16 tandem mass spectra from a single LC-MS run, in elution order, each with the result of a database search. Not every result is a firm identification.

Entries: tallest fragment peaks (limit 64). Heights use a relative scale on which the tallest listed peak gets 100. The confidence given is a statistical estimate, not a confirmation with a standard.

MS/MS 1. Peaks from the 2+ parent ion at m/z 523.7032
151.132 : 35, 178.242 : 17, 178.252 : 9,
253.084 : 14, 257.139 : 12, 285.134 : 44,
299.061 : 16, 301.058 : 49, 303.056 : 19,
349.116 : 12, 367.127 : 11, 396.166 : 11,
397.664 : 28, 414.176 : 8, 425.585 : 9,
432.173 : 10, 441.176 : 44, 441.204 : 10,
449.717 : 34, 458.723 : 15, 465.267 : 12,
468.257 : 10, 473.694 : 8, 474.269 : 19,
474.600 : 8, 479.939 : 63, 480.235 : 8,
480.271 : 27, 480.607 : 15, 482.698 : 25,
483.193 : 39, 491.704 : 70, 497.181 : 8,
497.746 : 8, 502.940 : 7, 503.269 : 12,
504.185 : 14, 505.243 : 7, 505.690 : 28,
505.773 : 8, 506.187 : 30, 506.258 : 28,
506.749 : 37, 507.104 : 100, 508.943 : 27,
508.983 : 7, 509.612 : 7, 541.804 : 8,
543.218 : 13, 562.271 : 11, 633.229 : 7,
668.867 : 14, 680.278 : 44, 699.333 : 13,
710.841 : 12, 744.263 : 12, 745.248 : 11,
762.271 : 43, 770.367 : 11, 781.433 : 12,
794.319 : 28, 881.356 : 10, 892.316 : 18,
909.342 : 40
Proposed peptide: HFEEHNSM[Oxidation]
How sure: 0.99
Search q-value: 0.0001; Protein match: Nucleolar and spindle-associated protein 1 (NUSAP1, Q9BXS6)
Fragment matches:
253.084  y2
257.139  a2
285.134  b2
349.116  y3-H2O
367.127  y3
396.166  b3-H2O
397.664  b6^2
414.176  b3
432.173  b7-H2O^2
441.176  b7^2
491.704  precursor-CH4SO^2
504.185  y4
543.218  b4
633.229  y5
680.278  b5
744.263  y6-H2O
745.248  y6-NH3
762.271  y6
794.319  b6
881.356  b7
892.316  y7-NH3
909.342  y7

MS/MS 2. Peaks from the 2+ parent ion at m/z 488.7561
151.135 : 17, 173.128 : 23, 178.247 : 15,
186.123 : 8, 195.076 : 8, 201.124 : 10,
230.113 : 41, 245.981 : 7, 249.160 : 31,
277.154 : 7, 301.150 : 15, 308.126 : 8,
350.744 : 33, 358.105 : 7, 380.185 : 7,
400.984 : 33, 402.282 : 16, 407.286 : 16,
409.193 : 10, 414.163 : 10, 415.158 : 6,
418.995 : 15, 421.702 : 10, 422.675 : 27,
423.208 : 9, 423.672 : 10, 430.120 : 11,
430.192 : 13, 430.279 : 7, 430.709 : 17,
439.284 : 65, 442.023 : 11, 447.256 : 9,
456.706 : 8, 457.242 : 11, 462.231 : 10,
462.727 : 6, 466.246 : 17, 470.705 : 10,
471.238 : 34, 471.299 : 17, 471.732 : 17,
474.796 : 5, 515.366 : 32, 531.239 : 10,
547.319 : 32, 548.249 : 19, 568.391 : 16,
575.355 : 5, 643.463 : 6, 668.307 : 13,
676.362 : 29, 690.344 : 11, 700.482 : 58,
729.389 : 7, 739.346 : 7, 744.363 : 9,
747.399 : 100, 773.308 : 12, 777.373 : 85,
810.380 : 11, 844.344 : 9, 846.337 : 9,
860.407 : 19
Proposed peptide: TQAEGTRTL
How sure: 0.99
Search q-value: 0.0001; Protein match: Nucleoporin NUP188 (NUP188, Q5SRE5)
Fragment matches:
230.113  b2
301.150  b3
423.208  b8^2
430.192  b4
547.319  y5
676.362  y6
729.389  y7-H2O
744.363  b7
747.399  y7

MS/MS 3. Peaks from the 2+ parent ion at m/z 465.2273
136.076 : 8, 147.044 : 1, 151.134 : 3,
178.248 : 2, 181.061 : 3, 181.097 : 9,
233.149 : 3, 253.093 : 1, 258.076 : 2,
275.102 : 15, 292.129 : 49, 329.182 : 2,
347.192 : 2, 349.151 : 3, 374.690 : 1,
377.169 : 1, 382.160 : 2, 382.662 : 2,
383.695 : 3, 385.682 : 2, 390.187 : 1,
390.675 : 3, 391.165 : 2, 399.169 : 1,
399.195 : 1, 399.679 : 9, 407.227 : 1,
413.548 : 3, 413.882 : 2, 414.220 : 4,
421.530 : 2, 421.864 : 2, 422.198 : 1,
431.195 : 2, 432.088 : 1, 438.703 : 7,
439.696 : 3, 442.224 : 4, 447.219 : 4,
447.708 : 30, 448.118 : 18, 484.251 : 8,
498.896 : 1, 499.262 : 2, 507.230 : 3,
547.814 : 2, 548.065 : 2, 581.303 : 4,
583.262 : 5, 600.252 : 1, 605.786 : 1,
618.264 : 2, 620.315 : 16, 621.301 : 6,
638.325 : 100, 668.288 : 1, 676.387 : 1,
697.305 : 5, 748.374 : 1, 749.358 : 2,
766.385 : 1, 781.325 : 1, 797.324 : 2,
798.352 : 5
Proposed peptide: YQGPHNTL
How sure: 0.99
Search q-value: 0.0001; Protein match: Integrin alpha-4 (ITGA4, P13612)
Fragment matches:
136.076  imm. Y
233.149  y2
275.102  b2-NH3
292.129  b2
329.182  y3-H2O
347.192  y3
349.151  b3
374.690  y7-H2O^2
383.695  y7^2
390.675  b7-H2O^2
391.165  b7-NH3^2
399.679  b7^2
484.251  y4
581.303  y5
583.262  b5
620.315  y6-H2O
621.301  y6-NH3
638.325  y6
697.305  b6
748.374  y7-H2O
749.358  y7-NH3
766.385  y7
781.325  b7-NH3
798.352  b7

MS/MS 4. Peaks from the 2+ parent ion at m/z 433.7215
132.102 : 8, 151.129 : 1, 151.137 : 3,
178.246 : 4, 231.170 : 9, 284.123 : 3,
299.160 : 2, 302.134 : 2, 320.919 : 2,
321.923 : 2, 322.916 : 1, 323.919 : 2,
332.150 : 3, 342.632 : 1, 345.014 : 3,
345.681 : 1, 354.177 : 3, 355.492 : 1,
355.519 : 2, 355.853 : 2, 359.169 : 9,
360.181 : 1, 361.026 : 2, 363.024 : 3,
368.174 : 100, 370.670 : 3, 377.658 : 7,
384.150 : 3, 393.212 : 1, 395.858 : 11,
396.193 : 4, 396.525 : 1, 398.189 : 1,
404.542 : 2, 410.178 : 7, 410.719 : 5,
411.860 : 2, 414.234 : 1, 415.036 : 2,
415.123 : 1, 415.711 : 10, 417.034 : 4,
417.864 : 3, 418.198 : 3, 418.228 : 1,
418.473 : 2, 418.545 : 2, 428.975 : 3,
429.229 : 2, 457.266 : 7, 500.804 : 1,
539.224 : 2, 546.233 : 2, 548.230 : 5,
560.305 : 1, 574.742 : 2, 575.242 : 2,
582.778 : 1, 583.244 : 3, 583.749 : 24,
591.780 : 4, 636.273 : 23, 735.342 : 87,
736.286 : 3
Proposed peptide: NHSAPEVL
How sure: 0.85
Alternative assignments: something else (0.15)
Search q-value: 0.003; Protein match: Nuclear receptor-interacting protein 1 (NRIP1, P48552)
Fragment matches:
132.102  y1
231.170  y2
359.169  b7-H2O^2
368.174  b7^2
410.178  b4
457.266  y4
636.273  b6
735.342  b7

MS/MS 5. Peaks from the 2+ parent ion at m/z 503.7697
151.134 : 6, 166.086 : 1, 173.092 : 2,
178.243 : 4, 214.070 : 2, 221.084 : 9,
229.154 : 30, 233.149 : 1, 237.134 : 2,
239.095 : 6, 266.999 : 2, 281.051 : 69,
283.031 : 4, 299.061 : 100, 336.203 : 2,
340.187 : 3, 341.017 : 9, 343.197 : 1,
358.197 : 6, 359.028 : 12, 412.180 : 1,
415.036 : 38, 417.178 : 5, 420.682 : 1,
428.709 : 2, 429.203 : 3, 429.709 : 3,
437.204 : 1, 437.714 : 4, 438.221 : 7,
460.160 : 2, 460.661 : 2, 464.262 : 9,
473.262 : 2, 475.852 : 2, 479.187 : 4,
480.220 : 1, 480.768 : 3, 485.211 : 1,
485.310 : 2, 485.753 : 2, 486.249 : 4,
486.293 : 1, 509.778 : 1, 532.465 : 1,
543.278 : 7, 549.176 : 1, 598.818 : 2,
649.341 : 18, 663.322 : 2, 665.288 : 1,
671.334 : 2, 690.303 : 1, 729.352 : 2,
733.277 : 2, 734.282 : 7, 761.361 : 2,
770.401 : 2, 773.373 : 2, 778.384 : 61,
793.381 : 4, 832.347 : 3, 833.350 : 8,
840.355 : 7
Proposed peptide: VHVQGQEPL
How sure: 0.99
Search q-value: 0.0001
Fragment matches:
229.154  y2
237.134  b2
336.203  b3
340.187  y3-H2O
358.197  y3
412.180  internal GQEP
429.709  b8-NH3^2
438.221  b8^2
464.262  b4
543.278  y5
649.341  b6
671.334  y6
761.361  b7-NH3
770.401  y7
778.384  b7

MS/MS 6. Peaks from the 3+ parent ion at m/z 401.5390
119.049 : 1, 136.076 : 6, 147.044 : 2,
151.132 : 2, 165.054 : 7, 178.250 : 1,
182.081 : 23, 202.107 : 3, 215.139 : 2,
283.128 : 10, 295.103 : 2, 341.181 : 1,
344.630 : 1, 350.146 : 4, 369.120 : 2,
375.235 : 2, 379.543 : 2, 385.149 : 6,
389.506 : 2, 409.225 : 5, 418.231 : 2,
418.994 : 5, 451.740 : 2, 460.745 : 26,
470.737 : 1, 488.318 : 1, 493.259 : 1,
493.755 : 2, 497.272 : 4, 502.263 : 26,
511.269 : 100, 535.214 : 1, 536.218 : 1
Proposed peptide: HPDEKSIITY
How sure: 0.90
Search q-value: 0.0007; Protein match: Spectrin beta chain, non-erythrocytic 1 (SPTBN1, Q01082)
Fragment matches:
136.076  imm. Y
182.081  y1
215.139  internal IT
283.128  y2
350.146  b3
418.231  y7-H2O^2
451.740  b8-H2O^2
460.745  b8^2
502.263  b9-H2O^2
511.269  b9^2

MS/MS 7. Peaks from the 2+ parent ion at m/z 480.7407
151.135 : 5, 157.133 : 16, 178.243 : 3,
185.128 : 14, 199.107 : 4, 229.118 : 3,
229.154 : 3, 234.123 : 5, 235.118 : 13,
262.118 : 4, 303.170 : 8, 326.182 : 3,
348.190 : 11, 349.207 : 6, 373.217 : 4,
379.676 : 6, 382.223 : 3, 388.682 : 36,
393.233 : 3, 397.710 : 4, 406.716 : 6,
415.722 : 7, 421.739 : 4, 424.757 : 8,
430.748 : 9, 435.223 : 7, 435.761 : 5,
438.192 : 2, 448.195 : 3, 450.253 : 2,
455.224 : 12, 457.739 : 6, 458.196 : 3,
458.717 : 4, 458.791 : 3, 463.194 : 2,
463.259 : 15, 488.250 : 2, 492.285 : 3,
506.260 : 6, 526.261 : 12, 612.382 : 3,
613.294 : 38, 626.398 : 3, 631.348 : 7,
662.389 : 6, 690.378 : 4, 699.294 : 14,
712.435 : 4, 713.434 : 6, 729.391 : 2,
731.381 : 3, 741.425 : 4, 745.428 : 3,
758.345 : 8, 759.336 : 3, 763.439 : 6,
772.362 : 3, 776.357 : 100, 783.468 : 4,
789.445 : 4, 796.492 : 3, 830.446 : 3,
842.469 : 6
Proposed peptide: ALYSAEHGL
How sure: 0.99
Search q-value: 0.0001; Protein match: DNA polymerase epsilon catalytic subunit A (POLE, Q07864)
Fragment matches:
157.133  a2
185.128  b2
326.182  y3
348.190  b3
379.676  y7-H2O^2
388.682  y7^2
435.223  b4
455.224  y4
488.250  b5-H2O
506.260  b5
526.261  y5
613.294  y6
758.345  y7-H2O
772.362  b7
776.357  y7
Another precursor seems to contribute: TPTGIKVVM[Oxidation] (2+, m/z 481.27): b2 199.107, y4 492.285, y6 662.389, y7 763.439, b8 796.492

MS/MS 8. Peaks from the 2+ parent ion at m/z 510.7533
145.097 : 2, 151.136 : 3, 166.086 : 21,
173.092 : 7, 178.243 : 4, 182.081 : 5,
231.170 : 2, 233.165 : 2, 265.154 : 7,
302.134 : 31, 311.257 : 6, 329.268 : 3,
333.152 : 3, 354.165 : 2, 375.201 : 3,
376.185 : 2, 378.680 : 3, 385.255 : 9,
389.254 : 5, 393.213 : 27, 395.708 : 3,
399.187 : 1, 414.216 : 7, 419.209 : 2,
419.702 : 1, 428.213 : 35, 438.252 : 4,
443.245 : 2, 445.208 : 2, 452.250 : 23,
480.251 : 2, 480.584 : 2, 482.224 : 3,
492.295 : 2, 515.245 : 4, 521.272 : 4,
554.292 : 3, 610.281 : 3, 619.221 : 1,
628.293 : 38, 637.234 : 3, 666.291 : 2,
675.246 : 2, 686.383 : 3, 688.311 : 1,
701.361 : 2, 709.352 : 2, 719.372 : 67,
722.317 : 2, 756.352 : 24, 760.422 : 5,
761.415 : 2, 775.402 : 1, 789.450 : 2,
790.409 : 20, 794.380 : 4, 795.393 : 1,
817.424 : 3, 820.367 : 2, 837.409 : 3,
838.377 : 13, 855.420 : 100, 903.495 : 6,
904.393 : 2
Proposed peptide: TAEPTQQVF
How sure: 0.99
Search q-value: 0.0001; Protein match: Serine protease 57 (PRSS57, Q6UWY2)
Fragment matches:
145.097  a2
166.086  y1
173.092  b2
265.154  y2
302.134  b3
375.201  y3-H2O
376.185  y3-NH3
393.213  y3
399.187  b4
482.224  b5-H2O
521.272  y4
554.292  internal PTQQV
610.281  b6-H2O
628.293  b6
701.361  y6-H2O
719.372  y6
756.352  b7
837.409  b8-H2O
855.420  b8
Another precursor seems to contribute: FLKSGDAAIV (2+, m/z 510.79): y2 231.170, b3 389.254, y8 760.422, b8 790.409, b9 903.495

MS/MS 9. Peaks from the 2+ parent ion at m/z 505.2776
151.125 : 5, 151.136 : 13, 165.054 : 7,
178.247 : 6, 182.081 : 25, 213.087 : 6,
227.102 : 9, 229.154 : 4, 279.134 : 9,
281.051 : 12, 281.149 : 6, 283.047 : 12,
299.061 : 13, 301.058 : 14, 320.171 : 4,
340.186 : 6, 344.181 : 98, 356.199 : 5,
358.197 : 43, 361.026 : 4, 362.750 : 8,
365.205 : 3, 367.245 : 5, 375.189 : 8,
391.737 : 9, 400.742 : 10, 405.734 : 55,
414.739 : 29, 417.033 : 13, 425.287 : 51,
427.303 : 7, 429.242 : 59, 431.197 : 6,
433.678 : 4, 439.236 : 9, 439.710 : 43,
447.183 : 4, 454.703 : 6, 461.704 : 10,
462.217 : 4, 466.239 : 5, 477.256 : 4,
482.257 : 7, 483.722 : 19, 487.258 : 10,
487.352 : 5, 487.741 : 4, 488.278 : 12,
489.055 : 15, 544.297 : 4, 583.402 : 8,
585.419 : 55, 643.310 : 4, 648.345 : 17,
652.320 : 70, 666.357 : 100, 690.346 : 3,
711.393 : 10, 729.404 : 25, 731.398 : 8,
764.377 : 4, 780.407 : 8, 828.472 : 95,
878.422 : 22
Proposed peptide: RPIFGGTVY
How sure: 0.90
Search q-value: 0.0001; Protein match: Protein regulator of cytokinesis 1 (PRC1, O43663)
Fragment matches:
182.081  y1
281.149  y2
356.199  b7-H2O^2
365.205  b7^2
367.245  b3
405.734  b8-H2O^2
414.739  b8^2
643.310  y6
711.393  b7-H2O
729.404  b7
828.472  b8

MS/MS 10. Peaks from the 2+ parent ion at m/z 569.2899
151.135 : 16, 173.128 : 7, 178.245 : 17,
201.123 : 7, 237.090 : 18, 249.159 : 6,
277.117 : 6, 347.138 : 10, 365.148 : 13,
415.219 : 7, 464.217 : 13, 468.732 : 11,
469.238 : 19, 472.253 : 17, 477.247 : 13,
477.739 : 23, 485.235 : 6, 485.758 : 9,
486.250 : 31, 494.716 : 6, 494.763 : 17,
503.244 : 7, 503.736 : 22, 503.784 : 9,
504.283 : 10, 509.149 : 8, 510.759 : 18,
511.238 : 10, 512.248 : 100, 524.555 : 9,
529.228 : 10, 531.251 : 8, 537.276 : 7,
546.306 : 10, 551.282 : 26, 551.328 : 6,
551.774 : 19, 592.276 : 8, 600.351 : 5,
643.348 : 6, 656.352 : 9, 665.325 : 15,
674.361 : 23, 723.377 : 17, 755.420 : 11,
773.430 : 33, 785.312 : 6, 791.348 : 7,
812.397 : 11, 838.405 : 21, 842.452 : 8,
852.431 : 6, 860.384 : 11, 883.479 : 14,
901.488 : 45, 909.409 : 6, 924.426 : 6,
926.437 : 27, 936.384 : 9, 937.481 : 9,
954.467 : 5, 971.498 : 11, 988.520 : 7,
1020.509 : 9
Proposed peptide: ERFLQVQSM
How sure: 0.99
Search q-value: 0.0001; Protein match: Dedicator of cytokinesis protein 2 (DOCK2, Q92608)
Fragment matches:
237.090  y2
347.138  y3-H2O
365.148  y3
464.217  y4
485.758  b8-H2O^2
486.250  b8-NH3^2
494.763  b8^2
546.306  b4
592.276  y5
656.352  b5-H2O
674.361  b5
755.420  b6-H2O
773.430  b6
852.431  y7
883.479  b7-H2O
901.488  b7
971.498  b8-NH3
988.520  b8
Another precursor seems to contribute: LPNFKQNEF (2+, m/z 568.79): b4 472.253, b5 600.351, y5 665.325, y6 812.397, b7 842.452, y7 926.437

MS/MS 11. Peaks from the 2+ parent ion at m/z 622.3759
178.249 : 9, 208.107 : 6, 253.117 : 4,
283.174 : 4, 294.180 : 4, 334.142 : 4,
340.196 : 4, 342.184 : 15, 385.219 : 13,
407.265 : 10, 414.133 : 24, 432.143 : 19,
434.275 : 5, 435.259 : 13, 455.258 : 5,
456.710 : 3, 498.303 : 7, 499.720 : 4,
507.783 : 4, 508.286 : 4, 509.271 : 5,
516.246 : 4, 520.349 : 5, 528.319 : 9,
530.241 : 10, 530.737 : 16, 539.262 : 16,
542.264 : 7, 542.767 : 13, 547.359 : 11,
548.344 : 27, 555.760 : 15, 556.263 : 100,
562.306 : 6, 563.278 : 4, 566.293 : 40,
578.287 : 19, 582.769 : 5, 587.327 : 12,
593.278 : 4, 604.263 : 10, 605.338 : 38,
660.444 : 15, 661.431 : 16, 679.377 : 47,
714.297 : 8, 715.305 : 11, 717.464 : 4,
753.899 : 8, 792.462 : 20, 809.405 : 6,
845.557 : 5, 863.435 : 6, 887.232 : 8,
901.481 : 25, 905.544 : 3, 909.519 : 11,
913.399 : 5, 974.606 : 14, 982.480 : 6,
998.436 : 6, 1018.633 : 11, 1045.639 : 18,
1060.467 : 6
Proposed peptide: QPLLIIGKGAAY
How sure: 0.99
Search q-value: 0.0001; Protein match: 2-hydroxyacyl-CoA lyase 1 (HACL1, Q9UJ83)
Fragment matches:
208.107  b2-H2O
253.117  y2
340.196  y7^2
434.275  b4-H2O
435.259  b4-NH3
509.271  y5
547.359  b5-H2O
548.344  b5-NH3
566.293  y6
660.444  b6-H2O
661.431  b6-NH3
679.377  y7
717.464  b7-H2O
792.462  y8
845.557  b8-H2O
905.544  y9
974.606  b10-NH3
1018.633  y10
1045.639  b11-NH3

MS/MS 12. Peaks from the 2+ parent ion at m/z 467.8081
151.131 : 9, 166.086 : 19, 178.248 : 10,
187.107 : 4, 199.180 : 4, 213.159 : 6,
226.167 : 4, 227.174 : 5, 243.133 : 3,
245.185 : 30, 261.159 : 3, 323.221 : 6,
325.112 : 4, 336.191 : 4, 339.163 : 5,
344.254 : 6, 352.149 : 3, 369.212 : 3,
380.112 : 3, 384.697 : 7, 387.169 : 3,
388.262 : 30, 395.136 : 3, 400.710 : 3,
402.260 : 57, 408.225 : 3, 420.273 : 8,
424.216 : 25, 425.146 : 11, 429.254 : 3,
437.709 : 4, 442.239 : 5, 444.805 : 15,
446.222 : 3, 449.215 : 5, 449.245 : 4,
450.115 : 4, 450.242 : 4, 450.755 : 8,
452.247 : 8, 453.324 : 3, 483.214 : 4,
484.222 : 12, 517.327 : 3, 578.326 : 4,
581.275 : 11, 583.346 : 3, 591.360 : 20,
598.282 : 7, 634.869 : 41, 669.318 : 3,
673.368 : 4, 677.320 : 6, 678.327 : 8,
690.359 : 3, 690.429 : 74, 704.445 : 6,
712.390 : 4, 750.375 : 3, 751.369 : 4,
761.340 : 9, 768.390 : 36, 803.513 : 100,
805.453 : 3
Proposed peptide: ALGHVIVLL
How sure: 0.45
Alternative assignments: GLLHGLVLL (0.20); AAIHVVVLL (0.20)
The evidence is split between these peptides.
Fragment matches (top candidate):
213.159  internal VI
227.174  y2-H2O
245.185  y2
344.254  y3
402.260  b8^2
591.360  b6
690.429  b7
803.513  b8
Another precursor seems to contribute: DASPVQAVF (2+, m/z 467.24): y1 166.086, y3 336.191, b6 598.282, b7 669.318, b8 768.390

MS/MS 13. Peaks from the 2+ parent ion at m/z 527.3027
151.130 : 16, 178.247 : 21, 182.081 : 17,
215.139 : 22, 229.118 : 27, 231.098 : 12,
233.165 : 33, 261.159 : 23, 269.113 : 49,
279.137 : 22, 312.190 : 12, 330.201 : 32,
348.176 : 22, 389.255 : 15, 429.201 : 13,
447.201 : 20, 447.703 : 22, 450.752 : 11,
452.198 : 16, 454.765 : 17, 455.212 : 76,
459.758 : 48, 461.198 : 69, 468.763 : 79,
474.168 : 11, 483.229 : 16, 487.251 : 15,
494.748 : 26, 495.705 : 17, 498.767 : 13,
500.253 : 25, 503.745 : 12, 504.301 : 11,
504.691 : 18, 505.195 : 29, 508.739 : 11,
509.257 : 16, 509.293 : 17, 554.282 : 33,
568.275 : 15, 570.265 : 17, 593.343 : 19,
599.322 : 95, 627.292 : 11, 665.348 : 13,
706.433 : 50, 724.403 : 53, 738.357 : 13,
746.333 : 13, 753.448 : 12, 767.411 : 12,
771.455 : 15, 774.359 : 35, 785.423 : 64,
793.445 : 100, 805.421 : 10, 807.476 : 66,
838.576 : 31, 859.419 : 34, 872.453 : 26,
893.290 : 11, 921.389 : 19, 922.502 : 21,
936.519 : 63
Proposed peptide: FLKGFLTEV
How sure: 0.99
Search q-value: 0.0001
Fragment matches:
229.118  y2-H2O
233.165  a2
261.159  b2
348.176  y3
389.255  b3
459.758  b8-H2O^2
468.763  b8^2
593.343  b5
665.348  y6
706.433  b6
793.445  y7
807.476  b7
936.519  b8
Another precursor seems to contribute: IHDGFGFM[Oxidation]L (2+, m/z 526.75): y2 279.137, y4 483.229, b5 570.265, b6 627.292, b7 774.359, b8 921.389

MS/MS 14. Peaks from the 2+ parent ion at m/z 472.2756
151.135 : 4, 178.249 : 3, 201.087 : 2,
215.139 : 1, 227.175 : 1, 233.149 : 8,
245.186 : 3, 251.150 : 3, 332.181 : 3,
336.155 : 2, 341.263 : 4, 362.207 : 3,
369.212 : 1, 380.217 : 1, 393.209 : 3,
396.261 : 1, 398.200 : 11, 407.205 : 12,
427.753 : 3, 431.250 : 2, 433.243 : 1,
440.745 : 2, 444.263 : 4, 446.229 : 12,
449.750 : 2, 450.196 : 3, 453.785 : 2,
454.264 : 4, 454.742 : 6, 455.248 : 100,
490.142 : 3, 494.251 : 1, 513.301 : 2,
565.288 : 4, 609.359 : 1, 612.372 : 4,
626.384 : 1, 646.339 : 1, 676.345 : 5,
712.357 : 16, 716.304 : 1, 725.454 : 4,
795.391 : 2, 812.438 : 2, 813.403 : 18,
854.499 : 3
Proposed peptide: ALISQVLEA
How sure: 0.55
Alternative assignments: AKLAEVLEA (0.35)
The evidence is split between these peptides.
Fragment matches (top candidate):
201.087  y2-H2O
332.181  y3
431.250  y4
513.301  b5
612.372  b6
646.339  y6
725.454  b7
854.499  b8
Another precursor seems to contribute: LHGWAFTL (2+, m/z 472.75): y2 233.149, b2 251.150, y3 380.217, b4 494.251, b5 565.288, b6 712.357, b7 813.403

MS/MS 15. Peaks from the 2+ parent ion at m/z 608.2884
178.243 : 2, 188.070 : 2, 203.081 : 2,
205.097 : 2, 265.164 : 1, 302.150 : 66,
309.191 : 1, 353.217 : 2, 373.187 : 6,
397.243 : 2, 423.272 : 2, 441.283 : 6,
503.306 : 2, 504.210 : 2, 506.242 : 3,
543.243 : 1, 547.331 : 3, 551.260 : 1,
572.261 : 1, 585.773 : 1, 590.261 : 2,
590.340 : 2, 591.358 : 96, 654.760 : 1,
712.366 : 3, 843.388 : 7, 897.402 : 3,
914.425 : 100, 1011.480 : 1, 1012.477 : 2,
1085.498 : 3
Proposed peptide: NPYEPELAPW
How sure: 0.90
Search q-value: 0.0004; Protein match: Tyrosine-protein kinase SYK (SYK, P43405)
Fragment matches:
205.097  y1
302.150  y2
373.187  y3
504.210  b4
712.366  y6
843.388  b7
897.402  b8-NH3
914.425  b8
1011.480  b9

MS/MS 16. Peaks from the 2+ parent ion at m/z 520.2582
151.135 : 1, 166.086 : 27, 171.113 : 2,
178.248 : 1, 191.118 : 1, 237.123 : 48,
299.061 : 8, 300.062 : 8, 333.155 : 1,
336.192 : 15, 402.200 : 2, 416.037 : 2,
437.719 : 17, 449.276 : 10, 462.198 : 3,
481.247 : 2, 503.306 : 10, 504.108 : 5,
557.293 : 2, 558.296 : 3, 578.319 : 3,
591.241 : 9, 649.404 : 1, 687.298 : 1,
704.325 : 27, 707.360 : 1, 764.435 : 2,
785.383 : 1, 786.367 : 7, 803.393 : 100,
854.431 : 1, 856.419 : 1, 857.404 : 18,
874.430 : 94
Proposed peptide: NAFEELVAF
How sure: 0.99
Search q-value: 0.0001; Protein match: DNA replication licensing factor MCM3 (MCM3, P25205)
Fragment matches:
166.086  y1
171.113  internal VA
237.123  y2
333.155  b3
336.192  y3
449.276  y4
462.198  b4
578.319  y5
591.241  b5
687.298  b6-NH3
704.325  b6
707.360  y6
785.383  b7-H2O
786.367  b7-NH3
803.393  b7
854.431  y7
856.419  b8-H2O
857.404  b8-NH3
874.430  b8

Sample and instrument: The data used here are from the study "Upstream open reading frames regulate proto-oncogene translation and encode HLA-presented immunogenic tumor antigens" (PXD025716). Sample source (organism): Homo sapiens. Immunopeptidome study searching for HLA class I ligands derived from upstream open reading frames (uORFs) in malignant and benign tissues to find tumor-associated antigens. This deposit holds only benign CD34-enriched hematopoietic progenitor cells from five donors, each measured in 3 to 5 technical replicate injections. Experimental condition: material: CD34-enriched hematopoietic progenitor cells from mobilized blood; clinical group: benign (no hematological malignancy); extract: HLA class I peptides (W6/32 immunoaffinity); method: nano-LC-MS/MS, Orbitrap Fusion Lumos, CID, positive. No protease digestion was performed before the peptides were measured. Fragmentation was done with CID.